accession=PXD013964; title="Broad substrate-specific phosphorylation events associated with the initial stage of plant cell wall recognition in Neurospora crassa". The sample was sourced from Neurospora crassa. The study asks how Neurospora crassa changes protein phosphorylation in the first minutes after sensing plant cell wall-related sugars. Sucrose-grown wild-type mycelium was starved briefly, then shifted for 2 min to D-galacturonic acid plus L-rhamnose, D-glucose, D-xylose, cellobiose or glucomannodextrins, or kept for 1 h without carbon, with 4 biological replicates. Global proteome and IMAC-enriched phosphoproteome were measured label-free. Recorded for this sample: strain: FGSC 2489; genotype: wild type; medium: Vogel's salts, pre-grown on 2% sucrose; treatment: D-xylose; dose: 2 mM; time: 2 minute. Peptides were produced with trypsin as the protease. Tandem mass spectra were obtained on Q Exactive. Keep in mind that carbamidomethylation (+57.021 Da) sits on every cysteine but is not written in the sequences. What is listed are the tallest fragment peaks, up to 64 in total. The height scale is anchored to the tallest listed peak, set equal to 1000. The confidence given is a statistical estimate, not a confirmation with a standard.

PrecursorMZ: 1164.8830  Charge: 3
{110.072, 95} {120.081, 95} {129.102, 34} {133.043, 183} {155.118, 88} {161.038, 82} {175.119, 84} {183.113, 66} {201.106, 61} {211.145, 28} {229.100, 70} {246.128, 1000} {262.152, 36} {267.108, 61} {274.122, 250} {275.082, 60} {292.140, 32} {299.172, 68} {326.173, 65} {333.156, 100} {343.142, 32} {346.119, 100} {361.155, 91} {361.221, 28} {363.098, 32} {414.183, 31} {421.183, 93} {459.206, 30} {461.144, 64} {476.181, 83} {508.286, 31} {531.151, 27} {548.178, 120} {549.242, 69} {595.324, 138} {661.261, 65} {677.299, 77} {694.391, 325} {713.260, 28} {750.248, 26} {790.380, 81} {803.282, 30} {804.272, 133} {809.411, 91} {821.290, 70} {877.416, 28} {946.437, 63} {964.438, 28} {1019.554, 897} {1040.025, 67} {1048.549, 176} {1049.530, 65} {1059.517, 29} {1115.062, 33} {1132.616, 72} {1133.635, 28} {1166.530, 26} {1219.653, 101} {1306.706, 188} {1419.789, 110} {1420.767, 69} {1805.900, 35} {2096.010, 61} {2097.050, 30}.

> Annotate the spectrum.
* 175.119 = y1 +R
* 262.152 = y2 +S
* 361.221 = y3 +V
* 508.286 = y4 +F
* 595.324 = y5 +S
* 694.391 = y6 +V
* 809.411 = y7 +D
* 1019.554 = y9 +PL
* 1132.616 = y10 +I
* 1219.653 = y11 +S
* 1306.706 = y12 +S
* 1419.789 = y13 +L
* 1048.549 = y19++
* 274.122 = b2 +CI
* 361.155 = b3 +S
* 476.181 = b4 +D
* 750.248 = b6 +CN
* 821.290 = b7 +A
* 1040.025 = y19-NH3++
* 343.142 = b3-H2O
* 803.282 = b7-H2O
* 804.272 = b7-NH3
* 133.043 = a1
* 246.128 = a2
* 333.156 = a3
* 201.106 = internal MP-CO
* 211.145 = internal IP
* 229.100 = internal MP
* 267.108 = internal HE
* 275.082 = internal CN
* 292.140 = internal PGH
* 299.172 = internal NAI
* 326.173 = internal PLD
* 346.119 = internal CNA
* 363.098 = internal SDC
* 421.183 = internal PGHE
* 459.206 = internal CNAI
* 461.144 = internal DCNA
* 549.242 = internal PGHEQ
* 677.299 = internal PGHEQQ
* 110.072 = imm. H
* 120.081 = imm. F

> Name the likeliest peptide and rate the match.
1) CISDCNAINAFMPGHEQQLSSIPLDVSFVSR: 0.99

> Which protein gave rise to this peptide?
Nucleoporin NUP49/NSP49 (NCU07655, Q7SAX7), residues 349 to 379.

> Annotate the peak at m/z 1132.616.
It is y10 at m/z 1132.616: the last 10 residues (IPLDVSFVSR), charge 1+.

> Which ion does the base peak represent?
Assignment for m/z 246.128: a2, i.e. the first 2 residues (CI), charge 1+, minus CO.